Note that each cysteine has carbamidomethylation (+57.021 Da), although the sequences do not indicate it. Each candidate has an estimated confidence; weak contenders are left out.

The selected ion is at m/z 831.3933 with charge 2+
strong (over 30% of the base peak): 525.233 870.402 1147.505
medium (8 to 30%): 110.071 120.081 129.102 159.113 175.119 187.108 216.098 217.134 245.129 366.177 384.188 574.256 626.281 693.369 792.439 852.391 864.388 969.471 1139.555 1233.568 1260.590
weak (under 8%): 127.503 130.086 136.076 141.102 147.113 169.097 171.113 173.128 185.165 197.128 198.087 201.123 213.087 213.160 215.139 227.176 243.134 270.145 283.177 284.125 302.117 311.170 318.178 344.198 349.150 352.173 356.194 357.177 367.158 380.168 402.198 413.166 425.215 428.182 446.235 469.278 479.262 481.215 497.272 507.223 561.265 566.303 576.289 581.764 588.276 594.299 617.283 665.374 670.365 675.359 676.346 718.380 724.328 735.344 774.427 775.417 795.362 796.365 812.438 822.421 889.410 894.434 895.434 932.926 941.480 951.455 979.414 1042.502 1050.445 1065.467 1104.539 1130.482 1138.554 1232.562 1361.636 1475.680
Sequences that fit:
- SVGGTLPADEFYYSR, probability 99%
Modified residues: none | Calculated monoisotopic mass: 1660.7733 Da | Error: -0.8 ppm | Share of listed intensity explained: 38% | Order not fixed by the main ion series: S1-V2, Y13-S14
Fragment assignments: 175.12 [y1] | 425.22 [y3] | 588.28 [y4] | 735.34 [y5] | 864.39 [y6] | 979.41 [y7] | 1050.45 [y8] | 1147.51 [y9] | 574.26 [y9^2] | 1260.59 [y10] | 1361.64 [y11] | 1475.68 [y13] | 187.11 [b2] | 402.20 [b5] | 1130.48 [y9-NH3] | 169.10 [b2-H2O] | 384.19 [b5-H2O] | 497.27 [b6-H2O] | 159.11 [a2] | 198.09 [int(GGT-H2O)] | 216.10 [int(GGT)] | 284.13 [int(PAD)] | 413.17 [int(PADE)] | 120.08 [immonium F] | 136.08 [immonium Y]

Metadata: Protease: trypsin. The instrument was Orbitrap Exploris 480, and the fragmentation method was HCD.